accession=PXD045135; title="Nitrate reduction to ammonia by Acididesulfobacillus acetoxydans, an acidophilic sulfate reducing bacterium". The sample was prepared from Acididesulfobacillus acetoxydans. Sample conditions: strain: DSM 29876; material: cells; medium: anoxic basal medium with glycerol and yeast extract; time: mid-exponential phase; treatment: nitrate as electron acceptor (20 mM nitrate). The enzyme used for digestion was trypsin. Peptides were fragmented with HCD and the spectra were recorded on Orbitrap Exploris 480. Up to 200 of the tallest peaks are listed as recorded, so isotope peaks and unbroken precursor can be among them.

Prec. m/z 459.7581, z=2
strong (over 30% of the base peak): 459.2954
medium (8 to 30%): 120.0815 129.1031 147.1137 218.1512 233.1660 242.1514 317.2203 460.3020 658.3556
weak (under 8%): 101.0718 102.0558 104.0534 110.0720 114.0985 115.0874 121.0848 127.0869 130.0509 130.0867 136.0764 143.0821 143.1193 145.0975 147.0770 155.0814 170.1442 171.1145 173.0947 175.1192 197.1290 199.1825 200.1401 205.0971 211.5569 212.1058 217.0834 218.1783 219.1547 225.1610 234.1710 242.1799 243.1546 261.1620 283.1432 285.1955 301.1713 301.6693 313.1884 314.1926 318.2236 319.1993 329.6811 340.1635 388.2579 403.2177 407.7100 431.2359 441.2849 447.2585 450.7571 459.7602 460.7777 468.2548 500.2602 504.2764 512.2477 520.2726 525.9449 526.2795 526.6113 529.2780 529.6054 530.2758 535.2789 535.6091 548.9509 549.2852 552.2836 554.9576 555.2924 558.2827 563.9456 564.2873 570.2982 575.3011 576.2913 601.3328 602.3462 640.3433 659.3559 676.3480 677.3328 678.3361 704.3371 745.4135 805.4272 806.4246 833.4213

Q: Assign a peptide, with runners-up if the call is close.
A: LFGPGQATK, probability 95%

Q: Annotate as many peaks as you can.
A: 101.0718 immonium Q, 120.0815 immonium F, 121.0848 immonium F M+1, 129.1031 y1-H2O, 130.0867 y1-NH3, 147.1137 y1, 212.1058 int GPG, 233.1660 a2, 234.1710 a2 M+1, 261.1620 b2, 283.1432 int PGQ, 301.1713 y6²⁺, 319.1993 y3, 329.6811 y7²⁺, 340.1635 int GPGQ, 403.2177 y8²⁺, 447.2585 y4, 450.7571 prec-H2O²⁺, 459.7602 prec²⁺, 504.2764 y5, 601.3328 y6, 640.3433 y7-H2O, 658.3556 y7, 659.3559 y7 M+1, 805.4272 y8, 806.4246 y8 M+1

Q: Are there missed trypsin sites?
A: The peptide contains none.

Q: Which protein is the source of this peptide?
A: Glutamate N-acetyltransferase (DEACI_1152, A0A8S0W2B0), residues 151 to 159.

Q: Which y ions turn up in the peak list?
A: y1, y3, y4, y5, y6, y7 and y8.

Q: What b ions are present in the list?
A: b2.